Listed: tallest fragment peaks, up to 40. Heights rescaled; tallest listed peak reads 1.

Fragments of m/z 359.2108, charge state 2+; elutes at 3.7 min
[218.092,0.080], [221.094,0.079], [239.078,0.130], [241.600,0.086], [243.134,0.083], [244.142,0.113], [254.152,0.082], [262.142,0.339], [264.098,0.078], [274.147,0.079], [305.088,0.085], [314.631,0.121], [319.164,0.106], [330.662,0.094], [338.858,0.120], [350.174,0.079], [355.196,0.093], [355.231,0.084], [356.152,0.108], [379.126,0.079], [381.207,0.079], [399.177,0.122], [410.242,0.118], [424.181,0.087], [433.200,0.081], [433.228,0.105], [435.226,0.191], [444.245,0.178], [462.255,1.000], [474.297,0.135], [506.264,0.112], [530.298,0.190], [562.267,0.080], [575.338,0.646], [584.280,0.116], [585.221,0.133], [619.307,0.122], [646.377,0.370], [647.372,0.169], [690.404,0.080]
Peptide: AAILSDK - 0.95
Mods: none; Molecular formula: C31H56N8O11; Calculated monoisotopic mass: 716.4069 Da; Intensity explained: 41%; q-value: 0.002; Protein: Beta-xylanase (CHGG_00030, Q2HIC4); Species: Chaetomium globosum; Observed mass: 716.407 Da; Cleavage: one end was not made by the enzyme; Order taken from the database: L4-S5, D6-K7
What each peak is:
* 462.26 = y4+
* 575.34 = y5+
* 646.38 = y6+
* 262.14 = y2+
* 444.25 = y4-H2O+

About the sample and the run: Material from Chaetomium globosum was analysed. The sample: material: secretome; medium: Mandels medium with 10 g/L arabinoxylan; extract: streptavidin bead pull-down, tryptic digest. Proteins were cut into peptides with trypsin. Instrument = timsTOF HT.